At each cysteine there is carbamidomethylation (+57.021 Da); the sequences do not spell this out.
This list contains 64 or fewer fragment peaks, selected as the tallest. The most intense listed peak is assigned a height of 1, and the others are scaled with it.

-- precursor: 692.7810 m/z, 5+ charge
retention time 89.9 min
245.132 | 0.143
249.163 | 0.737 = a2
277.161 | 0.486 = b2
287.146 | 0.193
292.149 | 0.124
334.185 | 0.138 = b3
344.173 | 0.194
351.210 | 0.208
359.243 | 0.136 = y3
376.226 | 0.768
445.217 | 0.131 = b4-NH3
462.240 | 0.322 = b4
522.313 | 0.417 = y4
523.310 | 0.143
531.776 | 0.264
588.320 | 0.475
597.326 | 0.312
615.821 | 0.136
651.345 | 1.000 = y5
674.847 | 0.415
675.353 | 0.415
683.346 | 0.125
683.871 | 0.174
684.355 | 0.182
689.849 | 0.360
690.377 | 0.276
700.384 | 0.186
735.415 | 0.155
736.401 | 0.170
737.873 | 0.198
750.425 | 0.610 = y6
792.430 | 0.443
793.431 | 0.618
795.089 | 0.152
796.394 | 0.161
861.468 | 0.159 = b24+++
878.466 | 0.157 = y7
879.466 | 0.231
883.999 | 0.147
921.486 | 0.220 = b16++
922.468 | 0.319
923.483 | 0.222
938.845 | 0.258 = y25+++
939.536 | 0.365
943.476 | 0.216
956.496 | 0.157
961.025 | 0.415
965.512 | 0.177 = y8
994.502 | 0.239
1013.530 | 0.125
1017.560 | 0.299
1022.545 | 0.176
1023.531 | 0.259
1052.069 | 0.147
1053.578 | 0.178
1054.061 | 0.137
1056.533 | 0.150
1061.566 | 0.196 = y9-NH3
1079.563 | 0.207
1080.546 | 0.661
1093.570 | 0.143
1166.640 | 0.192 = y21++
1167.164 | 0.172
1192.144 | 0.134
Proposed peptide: YLGQPSPFTHPHLLRPGEVTPGLSQVEYALR (strong)
Modified residues: none | Chemical formula: C159H243N43O44 | Intensity explained: 31% | Cleavages seen: 12 of 30 | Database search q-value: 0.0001 | Protein's organism: Homo sapiens | Observed mass: 3458.869 Da

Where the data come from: The sample under study is from Homo sapiens. Sample details: strain: HK-2; material: cells. The protease used was trypsin. MS instrument: Q Exactive | fragmentation: HCD.